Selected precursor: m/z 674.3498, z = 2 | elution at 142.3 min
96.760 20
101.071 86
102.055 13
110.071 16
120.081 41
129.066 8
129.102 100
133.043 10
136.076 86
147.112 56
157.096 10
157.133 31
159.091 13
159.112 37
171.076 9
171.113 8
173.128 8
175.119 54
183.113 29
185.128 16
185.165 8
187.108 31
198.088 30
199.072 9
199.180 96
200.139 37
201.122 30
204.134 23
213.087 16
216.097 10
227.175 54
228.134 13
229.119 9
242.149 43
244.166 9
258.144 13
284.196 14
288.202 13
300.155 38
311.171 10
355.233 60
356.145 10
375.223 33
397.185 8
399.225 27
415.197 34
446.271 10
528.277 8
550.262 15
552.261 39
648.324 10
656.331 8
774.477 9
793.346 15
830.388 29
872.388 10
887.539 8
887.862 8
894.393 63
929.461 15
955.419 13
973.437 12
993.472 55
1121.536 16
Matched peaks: 175.12: y1, 288.20: y2, 550.26: y4, 793.35: y6, 397.19: y6(2+), 894.39: y7, 993.47: y8, 1121.54: y9, 227.18: b2, 355.23: b3, 929.46: y8-64, 552.26: y9-18(2+), 199.18: a2, 101.07: imm Q, 102.06: imm E
Possible peptides:
#1 LLQVTNEDM[+15.9949]IR: 99%
Formula: C56H98N16O20S
Monoisotopic mass: 1346.6864 Da
Bond coverage: 7 of 10
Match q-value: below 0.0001
Observed mass: 1346.685 Da

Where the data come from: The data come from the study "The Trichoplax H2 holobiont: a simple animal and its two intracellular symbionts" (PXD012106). The sample was obtained from Trichoplax sp. H2. Experimental condition: material: whole animals. The digest was prepared with trypsin. Data were collected with HCD fragmentation on Q Exactive.